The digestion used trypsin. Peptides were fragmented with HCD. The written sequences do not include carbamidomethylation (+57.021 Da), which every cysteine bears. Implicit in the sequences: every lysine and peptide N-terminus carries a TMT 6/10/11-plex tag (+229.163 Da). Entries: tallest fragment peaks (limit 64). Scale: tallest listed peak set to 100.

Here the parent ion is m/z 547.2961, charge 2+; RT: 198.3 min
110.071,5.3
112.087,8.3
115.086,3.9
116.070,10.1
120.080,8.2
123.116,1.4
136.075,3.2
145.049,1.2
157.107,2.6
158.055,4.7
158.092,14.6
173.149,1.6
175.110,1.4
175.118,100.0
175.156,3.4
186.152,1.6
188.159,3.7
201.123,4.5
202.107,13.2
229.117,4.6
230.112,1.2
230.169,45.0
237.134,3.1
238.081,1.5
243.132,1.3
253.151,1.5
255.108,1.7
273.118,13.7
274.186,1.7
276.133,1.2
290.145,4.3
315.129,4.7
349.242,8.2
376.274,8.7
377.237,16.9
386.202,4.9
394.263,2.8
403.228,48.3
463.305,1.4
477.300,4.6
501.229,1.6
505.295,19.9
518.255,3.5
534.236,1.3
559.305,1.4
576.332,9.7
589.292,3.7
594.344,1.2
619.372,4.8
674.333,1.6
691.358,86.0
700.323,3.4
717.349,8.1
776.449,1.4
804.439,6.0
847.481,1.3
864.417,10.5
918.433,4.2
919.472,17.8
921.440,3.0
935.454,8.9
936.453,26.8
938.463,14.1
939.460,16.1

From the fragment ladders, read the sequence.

The 2+ precursor ion, m/z 547.2961, has neutral mass 1092.578 Da.

y-ion series, C-terminus onward, starting at 19.018 (water plus a proton):
y1 175.118: +156.100 = R
y2 290.145: +115.027 = D
y3 403.228: +113.083 = L/I
y4 518.255: +115.027 = D
y5 589.292: +71.037 = A
y6 717.349: +128.057 = Q
What is left from the last y ion to MH+: 376.24 = F with the terminal +229.16

Beginning at a proton (1.007), read the b ions from the N-terminus:
b1 377.237: +376.230 = F with the terminal +229.16
b2 505.295: +128.058 = Q
b3 576.332: +71.037 = A
b4 691.358: +115.026 = D
b5 804.439: +113.081 = L/I
b6 919.472: +115.033 = D
Interval from the last b ion to the full peptide (MH+ less H2O): 156.10 = R

Sequence matched: FQADIDR (theoretical mass 1092.577 Da). The steps do not tell L from I, so the letters chosen there are not shown by the ladders.

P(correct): 99%
Identified fragments: 112.087 [Imm-R-NH3], 120.080 [Imm-F], 157.107 [y1-H2O], 158.092 [y1-NH3], 175.118 [y1], 201.123 [int(DI-CO)], 229.117 [int(DI)], 230.169 [cleaved tag], 273.118 [y2-NH3], 290.145 [y2], 315.129 [int(QAD)], 349.242 [a1], 377.237 [b1], 386.202 [y3-NH3], 403.228 [y3], 477.300 [a2], 501.229 [y4-NH3], 505.295 [b2], 518.255 [y4], 559.305 [b3-NH3], 576.332 [b3], 589.292 [y5], 674.333 [b4-NH3], 691.358 [b4], 700.323 [y6-NH3], 717.349 [y6], 776.449 [a5], 804.439 [b5], 919.472 [b6]